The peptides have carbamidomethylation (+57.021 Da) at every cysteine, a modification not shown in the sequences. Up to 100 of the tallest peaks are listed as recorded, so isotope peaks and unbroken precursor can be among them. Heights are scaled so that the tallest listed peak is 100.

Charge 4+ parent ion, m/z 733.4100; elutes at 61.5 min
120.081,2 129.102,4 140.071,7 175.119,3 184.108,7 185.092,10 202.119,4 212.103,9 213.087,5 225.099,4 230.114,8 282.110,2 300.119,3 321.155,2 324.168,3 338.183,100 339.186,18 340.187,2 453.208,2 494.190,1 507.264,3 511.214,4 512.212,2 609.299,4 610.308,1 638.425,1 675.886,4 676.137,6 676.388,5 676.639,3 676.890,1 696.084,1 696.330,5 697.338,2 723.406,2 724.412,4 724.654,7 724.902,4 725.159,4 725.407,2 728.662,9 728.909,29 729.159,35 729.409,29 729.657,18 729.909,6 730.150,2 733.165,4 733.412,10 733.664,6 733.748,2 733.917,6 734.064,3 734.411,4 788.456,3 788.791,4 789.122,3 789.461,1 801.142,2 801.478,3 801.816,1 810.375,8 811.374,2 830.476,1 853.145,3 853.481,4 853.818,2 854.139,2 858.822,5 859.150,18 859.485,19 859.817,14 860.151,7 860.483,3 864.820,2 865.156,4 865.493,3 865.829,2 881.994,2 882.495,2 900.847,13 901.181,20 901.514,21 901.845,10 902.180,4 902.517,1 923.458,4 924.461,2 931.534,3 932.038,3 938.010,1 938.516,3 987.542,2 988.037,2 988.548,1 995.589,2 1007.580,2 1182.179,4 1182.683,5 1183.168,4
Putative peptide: QTPSDFLKQ(+0.98)IIGRPVVVKLNSGVDYR
Confidence: 70%
Other possibilities: QTPSDFLKQIIGRPVVVKLNSGVDYR at M+1, probability 25%
A deamidated peptide is hard to tell from a heavier isotope of the unmodified one.
Protein: U6 snRNA-associated Sm-like protein LSm6 (LSM6, P62312); Protein's organism: Homo sapiens; Neutral mass: 2929.611 Da
Fragment ions, taking the likeliest candidate: y_1 +R (175.119), y_2 +Y (338.183), y_3 +D (453.208), y_5 +GV (609.299), y_6 +S (696.330), y_7 +N (810.375), y_8 +L (923.458), y_13++ (723.406), y_18++ (1007.580), y_21+++ +FLK (801.478), y_24++++ +PSD (676.137), b_2 +QT (230.114), y_2-NH3 (321.155), b_2-H2O (212.103), b_2-NH3 (213.087), b_5-H2O (511.214), b_16-H2O++ (881.994), b_17-H2O++ (931.534), b_18-H2O++ (995.589), a_2 (202.119), precursor-H2O++++ (728.909), precursor-NH3++++ (729.159), precursor++++ (733.412), int. PS (185.092), int. PSD-H2O (282.110), int. PSD (300.119), immonium F (120.081), y_2 13C (339.186), y_2 13C2 (340.187), y_5 13C (610.308), y_24++++ 13C (676.388), y_24++++ 13C2 (676.639), y_24++++ 13C3 (676.890), y_6 13C (697.338), precursor-NH3++++ 13C (729.409), precursor-NH3++++ 13C2 (729.657), precursor-NH3++++ 13C3 (729.909), precursor++++ 13C (733.664), precursor++++ 13C2 (733.917), y_21+++ 13C (801.816), y_7 13C (811.374), b_16-H2O++ 13C (882.495), y_8 13C (924.461), b_17-H2O++ 13C (932.038)

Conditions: Sample: Homo sapiens. The sample was digested using trypsin. Precursors were fragmented using HCD.